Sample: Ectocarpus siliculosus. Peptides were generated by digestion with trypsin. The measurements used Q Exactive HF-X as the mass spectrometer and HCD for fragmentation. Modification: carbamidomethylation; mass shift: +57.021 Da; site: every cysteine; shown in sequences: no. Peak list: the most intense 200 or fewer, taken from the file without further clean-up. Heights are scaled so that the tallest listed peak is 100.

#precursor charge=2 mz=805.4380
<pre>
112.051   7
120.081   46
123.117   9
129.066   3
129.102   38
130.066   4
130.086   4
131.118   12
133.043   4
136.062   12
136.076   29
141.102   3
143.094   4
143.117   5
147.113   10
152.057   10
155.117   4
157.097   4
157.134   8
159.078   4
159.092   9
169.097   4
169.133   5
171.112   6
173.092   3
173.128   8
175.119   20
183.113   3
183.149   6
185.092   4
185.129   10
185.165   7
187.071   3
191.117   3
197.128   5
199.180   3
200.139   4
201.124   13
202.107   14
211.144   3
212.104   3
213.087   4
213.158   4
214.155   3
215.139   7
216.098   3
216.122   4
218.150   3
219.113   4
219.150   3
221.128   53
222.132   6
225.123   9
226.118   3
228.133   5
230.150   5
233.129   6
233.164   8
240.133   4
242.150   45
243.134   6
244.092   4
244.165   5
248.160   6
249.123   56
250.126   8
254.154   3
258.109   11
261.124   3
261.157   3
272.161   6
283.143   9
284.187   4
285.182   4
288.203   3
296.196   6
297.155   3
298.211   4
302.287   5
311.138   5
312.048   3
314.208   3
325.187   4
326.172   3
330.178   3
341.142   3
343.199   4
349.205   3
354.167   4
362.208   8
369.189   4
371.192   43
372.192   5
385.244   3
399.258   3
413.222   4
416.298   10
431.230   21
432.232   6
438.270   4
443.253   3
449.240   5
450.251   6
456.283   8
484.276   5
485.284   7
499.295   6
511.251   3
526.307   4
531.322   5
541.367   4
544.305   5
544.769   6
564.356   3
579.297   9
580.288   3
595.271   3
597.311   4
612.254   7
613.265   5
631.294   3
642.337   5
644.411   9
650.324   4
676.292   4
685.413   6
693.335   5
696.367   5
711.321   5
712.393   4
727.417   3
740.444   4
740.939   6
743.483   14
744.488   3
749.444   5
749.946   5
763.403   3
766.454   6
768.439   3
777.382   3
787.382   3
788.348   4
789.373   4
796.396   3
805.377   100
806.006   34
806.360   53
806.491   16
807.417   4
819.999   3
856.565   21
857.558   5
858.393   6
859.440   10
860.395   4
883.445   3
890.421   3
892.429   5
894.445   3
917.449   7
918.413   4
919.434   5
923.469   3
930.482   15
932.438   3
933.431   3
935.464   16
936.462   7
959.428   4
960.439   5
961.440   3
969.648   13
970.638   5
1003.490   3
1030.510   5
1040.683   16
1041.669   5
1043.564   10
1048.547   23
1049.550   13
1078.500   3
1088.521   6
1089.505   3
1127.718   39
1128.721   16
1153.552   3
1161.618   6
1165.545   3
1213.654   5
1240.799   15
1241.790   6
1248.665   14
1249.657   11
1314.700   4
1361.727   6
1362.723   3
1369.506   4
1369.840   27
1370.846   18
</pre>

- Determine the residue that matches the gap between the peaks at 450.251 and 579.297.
  A gap of 129.046 fits glutamate (E), residue mass 129.043.

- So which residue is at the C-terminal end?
  That is threonine (T).

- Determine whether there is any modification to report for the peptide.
  Negative.

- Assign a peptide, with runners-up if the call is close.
  - TFISIIELNETTKT (prob. 0.99)

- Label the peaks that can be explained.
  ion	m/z
y2	248.16
y3	349.21
y4	450.25
y5	579.30
y6	693.34
y8	935.46
y9	1048.55
y10	1161.62
y11	1248.67
y12	1361.73
b2	249.12
b3	362.21
b4	449.24
y2-H2O	230.15
y8-H2O	917.45
b4-H2O	431.23
b5-H2O	544.31
a2	221.13
internal-ISI-H2O	296.20
internal-ISI	314.21
imm(F)	120.08
a2 13C	222.13
b2 13C	250.13
b4-H2O 13C	432.23
y8 13C	936.46
y9 13C	1049.55
y12 13C	1362.72

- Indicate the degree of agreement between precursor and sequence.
  From the calculated m/z, 805.4378, an error of +0.2 ppm follows.

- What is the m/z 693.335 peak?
  m/z 693.335 is assigned as y6, that is, the last 6 residues (NETTKT), charge 1+.

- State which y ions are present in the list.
  y2, y3, y4, y5, y6, y8, y9, y10, y11 and y12.

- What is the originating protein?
  Large ribosomal subunit protein bL27c (rpl27, D1J768), residues 76 to 89.